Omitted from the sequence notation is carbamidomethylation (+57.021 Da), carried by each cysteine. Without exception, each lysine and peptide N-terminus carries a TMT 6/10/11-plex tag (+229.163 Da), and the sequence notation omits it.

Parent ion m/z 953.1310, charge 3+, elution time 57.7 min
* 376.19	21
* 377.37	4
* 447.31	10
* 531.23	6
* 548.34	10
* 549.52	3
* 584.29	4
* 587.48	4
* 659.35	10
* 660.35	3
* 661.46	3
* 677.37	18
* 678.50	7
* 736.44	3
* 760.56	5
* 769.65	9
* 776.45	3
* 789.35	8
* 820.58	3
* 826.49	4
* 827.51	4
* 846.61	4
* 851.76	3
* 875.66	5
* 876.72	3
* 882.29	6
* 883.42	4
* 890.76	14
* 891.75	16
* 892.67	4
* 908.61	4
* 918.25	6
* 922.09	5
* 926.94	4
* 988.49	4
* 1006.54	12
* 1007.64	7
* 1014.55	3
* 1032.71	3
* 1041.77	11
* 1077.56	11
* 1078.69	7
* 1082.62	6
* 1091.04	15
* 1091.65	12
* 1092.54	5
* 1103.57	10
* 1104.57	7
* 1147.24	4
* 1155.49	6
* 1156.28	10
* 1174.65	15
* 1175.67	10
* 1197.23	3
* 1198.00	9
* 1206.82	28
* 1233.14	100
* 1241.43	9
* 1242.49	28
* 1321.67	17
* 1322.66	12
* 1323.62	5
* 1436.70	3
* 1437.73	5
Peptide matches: {"AGPELENYAFDTGDAADDVETAK": 0.99}
Mods: only the fixed ones; Molecular formula: C118[13C]8H191N27[15N]2O46; Mass error: +0.2 ppm; Bond coverage: 14 of 22; Species: Pelagomonas calceolata; Residues the ladder does not order: A1-E4, L5-E6, N7-Y8, G13-A15
Peak labels:
* 376.19	21 y1
* 377.37	4 y1 13C
* 447.31	10 y2
* 531.23	6 ?
* 548.34	10 y3
* 549.52	3 y3 13C
* 584.29	4 b4
* 587.48	4 ?
* 659.35	10 y4-H2O
* 660.35	3 ?
* 661.46	3 ?
* 677.37	18 y4
* 678.50	7 y4 13C
* 736.44	3 ?
* 760.56	5 ?
* 769.65	9 b12^2+
* 776.45	3 y5
* 789.35	8 b13-H2O^2+ or b13-NH3^2+
* 820.58	3 ?
* 826.49	4 b6
* 827.51	4 ?
* 846.61	4 ?
* 851.76	3 ?
* 875.66	5 ?
* 876.72	3 ?
* 882.29	6 ?
* 883.42	4 ?
* 890.76	14 b15^2+
* 891.75	16 ?
* 892.67	4 ?
* 908.61	4 ?
* 918.25	6 ?
* 922.09	5 ?
* 926.94	4 ?
* 988.49	4 y7-H2O
* 1006.54	12 y7
* 1007.64	7 y7 13C
* 1014.55	3 ?
* 1032.71	3 ?
* 1041.77	11 b18^2+
* 1077.56	11 y8
* 1078.69	7 y8 13C
* 1082.62	6 ?
* 1091.04	15 b19^2+
* 1091.65	12 ?
* 1092.54	5 ?
* 1103.57	10 b8
* 1104.57	7 b8 13C
* 1147.24	4 ?
* 1155.49	6 b20^2+
* 1156.28	10 ?
* 1174.65	15 b9
* 1175.67	10 b9 13C
* 1197.23	3 ?
* 1198.00	9 ?
* 1206.82	28 ?
* 1233.14	100 ?
* 1241.43	9 b22^2+ or y21-H2O^2+
* 1242.49	28 ?
* 1321.67	17 b10
* 1322.66	12 b10 13C
* 1323.62	5 ?
* 1436.70	3 b11
* 1437.73	5 ?

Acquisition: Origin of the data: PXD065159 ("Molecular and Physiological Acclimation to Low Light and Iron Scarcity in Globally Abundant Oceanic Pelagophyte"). Sample species: Pelagomonas calceolata. Cell pellets lysed, proteins reduced, alkylated, trypsin digested, C18 desalted, TMT10plex labelled with pooled reference channels, five sets fractionated by high-pH C18 and analysed on an LTQ Orbitrap Velos. The digest was prepared with trypsin. Instrument used: LTQ Orbitrap Velos. Fragmentation used: CID. Expect fragment mass errors of up to 0.5 m/z.